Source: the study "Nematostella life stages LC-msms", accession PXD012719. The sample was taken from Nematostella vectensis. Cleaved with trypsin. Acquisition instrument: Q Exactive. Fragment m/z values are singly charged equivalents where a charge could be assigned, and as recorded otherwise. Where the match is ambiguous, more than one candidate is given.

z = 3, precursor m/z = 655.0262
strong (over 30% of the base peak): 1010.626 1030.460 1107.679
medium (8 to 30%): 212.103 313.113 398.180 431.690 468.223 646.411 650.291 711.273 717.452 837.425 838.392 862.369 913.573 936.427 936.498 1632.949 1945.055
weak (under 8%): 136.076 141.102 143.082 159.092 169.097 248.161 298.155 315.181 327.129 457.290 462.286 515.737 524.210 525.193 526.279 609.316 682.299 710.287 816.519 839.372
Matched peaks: y2 (248.161), y6 (646.411), y7 (717.452), y8 (816.519), y9 (913.573), y9^2 (457.290), y10 (1010.626), y11 (1107.679), y15 (1632.949), b3-18 (313.113), b5-18 (524.210), b5-17 (525.193), b6-18 (710.287), b6-17 (711.273), b7-18 (838.392), b7-17 (839.372), b8-17 (936.427), b8-18^2 (468.223), internal AA (143.082), internal PN (212.103), internal WK (315.181), internal DPN (327.129), internal PNW (398.180), internal PNWK (526.279), immonium W (159.092)
Peptide candidates:
  QSDPNWKPPPVAALTLTK, 0.99
Molecular formula: C90H143N23O26; Precursor error: -0.4 ppm; Share of listed intensity explained: 68%; Bonds covered: 8 of 17; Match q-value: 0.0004; Residues whose order the peaks leave open: Q1-D3, P4-K7, A13-L16, T17-K18